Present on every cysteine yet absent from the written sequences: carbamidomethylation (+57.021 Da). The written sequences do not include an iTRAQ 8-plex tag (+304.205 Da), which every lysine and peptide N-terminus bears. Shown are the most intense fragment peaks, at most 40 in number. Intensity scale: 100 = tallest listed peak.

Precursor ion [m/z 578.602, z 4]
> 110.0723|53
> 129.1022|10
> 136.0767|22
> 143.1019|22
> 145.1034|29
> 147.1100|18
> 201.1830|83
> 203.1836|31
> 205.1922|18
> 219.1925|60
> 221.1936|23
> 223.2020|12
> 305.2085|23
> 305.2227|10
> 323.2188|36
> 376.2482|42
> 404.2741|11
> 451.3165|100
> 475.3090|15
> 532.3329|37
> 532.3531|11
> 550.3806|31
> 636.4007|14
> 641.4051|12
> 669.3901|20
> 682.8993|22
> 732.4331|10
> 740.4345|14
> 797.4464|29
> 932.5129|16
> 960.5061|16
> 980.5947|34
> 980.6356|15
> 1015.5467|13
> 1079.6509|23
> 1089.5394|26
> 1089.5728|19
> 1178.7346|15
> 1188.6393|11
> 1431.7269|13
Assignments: 451.32 (y1) | 550.38 (y2) | 980.59 (b3) | 1079.65 (b4) | 1178.73 (b5) | 682.90 (b7++) | 732.43 (b8++) | 305.21 (cleaved tag)
Match: KQDVVEGVQGIVK, very strong, 99%
Theoretical neutral mass: 2310.4039 Da
Share of listed intensity explained: 25%
Cleavages seen: 7 of 12
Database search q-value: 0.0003

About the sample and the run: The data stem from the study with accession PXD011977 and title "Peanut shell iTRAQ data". The biological material was derived from Arachis hypogaea. The sample: run type: fraction series; material: shell; extract: high-pH reversed-phase peptide fraction; itraq channels: mixed treatment conditions. The digestion used trypsin. The mass spectrometer used for acquisition was TripleTOF 5600.